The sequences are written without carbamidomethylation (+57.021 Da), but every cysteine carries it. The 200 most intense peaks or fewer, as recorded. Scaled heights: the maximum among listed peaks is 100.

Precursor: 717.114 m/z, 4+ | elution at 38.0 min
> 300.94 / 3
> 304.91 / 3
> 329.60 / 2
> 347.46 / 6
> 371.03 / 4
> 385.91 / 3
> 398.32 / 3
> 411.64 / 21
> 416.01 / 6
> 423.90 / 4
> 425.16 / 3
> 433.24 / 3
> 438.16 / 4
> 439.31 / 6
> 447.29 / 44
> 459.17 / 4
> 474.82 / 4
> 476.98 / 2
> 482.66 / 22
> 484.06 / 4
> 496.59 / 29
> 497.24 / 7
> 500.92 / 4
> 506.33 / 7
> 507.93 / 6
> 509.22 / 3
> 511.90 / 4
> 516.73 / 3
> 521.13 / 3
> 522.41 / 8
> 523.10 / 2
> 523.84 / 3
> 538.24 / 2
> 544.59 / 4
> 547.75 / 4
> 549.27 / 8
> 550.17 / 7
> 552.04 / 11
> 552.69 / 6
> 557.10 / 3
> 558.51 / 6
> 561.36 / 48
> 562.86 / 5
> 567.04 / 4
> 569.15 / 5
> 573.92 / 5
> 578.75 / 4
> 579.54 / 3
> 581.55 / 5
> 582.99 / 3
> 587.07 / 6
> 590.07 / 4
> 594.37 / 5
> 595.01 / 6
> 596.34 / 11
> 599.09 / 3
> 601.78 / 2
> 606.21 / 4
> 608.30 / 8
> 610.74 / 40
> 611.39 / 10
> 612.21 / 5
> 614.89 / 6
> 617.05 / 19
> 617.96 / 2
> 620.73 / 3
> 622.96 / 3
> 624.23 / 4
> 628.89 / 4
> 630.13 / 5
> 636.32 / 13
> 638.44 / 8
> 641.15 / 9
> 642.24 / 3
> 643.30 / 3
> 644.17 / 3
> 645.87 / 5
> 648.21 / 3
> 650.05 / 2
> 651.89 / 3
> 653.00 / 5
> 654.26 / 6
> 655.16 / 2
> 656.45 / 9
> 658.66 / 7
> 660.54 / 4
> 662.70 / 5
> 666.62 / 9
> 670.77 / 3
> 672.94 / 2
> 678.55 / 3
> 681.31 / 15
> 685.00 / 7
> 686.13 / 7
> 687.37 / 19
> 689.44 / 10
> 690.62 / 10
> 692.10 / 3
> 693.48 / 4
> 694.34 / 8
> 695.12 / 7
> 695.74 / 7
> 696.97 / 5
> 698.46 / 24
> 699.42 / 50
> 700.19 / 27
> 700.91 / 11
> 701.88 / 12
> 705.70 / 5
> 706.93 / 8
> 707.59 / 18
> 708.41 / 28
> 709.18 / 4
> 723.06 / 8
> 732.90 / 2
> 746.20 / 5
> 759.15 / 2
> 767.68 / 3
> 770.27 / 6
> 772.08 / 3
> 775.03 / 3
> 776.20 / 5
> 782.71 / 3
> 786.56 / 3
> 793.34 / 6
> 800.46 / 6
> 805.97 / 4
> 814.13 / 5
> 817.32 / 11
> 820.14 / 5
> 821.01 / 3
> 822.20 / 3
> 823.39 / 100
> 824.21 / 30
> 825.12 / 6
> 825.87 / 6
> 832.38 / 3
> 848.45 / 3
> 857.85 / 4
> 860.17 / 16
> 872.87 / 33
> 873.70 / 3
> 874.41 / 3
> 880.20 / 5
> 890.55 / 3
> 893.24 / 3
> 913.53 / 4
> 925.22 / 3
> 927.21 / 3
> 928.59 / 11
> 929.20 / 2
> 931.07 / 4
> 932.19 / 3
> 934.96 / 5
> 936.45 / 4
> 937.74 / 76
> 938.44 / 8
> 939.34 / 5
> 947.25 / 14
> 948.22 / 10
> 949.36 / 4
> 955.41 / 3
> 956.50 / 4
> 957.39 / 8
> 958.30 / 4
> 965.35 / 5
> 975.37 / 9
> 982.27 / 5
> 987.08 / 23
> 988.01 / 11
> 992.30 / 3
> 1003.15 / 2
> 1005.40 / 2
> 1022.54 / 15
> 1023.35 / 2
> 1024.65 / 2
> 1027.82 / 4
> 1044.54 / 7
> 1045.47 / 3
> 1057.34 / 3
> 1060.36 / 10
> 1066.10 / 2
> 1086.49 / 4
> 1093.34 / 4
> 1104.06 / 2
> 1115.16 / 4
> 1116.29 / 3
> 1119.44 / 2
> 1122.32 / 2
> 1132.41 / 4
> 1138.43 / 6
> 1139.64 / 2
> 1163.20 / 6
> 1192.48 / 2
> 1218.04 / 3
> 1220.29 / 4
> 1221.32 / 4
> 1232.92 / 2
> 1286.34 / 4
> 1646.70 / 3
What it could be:
1. RTLHEGQAVEVPDESSSSADKPELGVK: good, 90%
Mods: none; Monoisotopic mass: 2864.4152 Da; Matched intensity: 31%; Cleavages seen: 8 of 26; Residues whose order the peaks leave open: R1-G6, P12-S18, A19-D20, K21-K27
Ions assigned:
  411.64 b7(2+)
  447.29 b8(2+)
  561.36 b10(2+)
  610.74 b11(2+)
  694.34 b6
  699.42 b20(3+)
  823.39 y16(2+)
  872.87 y17(2+)
  928.59 y18-H2O(2+)
  937.74 y18(2+)
  956.50 y9
  975.37 b9-NH3
  987.08 y19(2+)
  1022.54 y20(2+)

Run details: Digested with trypsin. Which fragmentation method? CID. Fragment tolerance: 0.5 m/z.